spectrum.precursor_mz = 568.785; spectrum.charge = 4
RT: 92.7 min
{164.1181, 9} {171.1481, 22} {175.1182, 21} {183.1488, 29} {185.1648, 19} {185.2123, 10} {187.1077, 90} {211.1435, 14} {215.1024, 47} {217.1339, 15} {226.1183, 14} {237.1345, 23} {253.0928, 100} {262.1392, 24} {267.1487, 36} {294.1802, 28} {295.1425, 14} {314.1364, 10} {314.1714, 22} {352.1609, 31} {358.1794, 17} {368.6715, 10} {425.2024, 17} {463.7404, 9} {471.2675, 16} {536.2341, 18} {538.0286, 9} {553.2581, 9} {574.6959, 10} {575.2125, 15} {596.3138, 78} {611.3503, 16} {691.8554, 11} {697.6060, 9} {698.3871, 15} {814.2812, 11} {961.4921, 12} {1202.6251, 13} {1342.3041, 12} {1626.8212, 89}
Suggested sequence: FFVHDPFGNRLEFLQYDK 90%
PTMs: none
Formula: C109H150N26O28
Monoisotopic mass: 2271.1113 Da
Cleavages seen: 6 of 17
Taxon: Priestia megaterium
Precursor neutral mass: 2271.111 Da
Stretches of unproven order: V3-D5, P6-F7, G8-L14, D17-K18
Annotation:
  262.1392 y2+
  267.1487 a2+
  295.1425 b2+
  352.1609 internal VHD
  425.2024 y3+
  536.2341 y4-NH3+
  553.2581 y4+
  691.8554 y11++
  1626.8212 y13+

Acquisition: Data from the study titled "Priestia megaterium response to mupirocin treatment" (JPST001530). The material is from Priestia megaterium NBRC 15308 = ATCC 14581. The sample: strain: NBRC 15308 (ATCC 14581). Digestion of the proteins employed trypsin. Note that the instrument was Q Exactive.